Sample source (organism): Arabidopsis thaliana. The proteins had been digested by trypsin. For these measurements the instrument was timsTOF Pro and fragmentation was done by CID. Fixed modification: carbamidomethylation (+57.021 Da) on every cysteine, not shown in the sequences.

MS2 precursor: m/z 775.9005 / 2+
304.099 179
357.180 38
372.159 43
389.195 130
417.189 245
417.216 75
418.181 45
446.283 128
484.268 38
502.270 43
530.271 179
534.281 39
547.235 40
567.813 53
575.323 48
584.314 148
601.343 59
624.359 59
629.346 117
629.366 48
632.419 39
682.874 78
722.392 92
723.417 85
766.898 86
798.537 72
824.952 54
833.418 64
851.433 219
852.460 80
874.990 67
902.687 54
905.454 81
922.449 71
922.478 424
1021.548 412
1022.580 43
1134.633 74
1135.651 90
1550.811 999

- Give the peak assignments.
  1550.81 precursor
922.48 y8
1021.55 y9
417.19 b4
851.43 y7
530.27 b5
304.10 b3
446.28 y4
629.35 b6
722.39 y6
766.90 precursor-H2O++
905.45 y8-NH3
417.22 y7-H2O++
1134.63 y10
833.42 y7-H2O
601.34 a6
624.36 y11++
567.81 y10++
575.32 y5
502.27 y9-H2O++

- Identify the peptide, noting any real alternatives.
  GMDLLVAEFEKGNK
Confidence: very strong
Lower-ranked matches: none close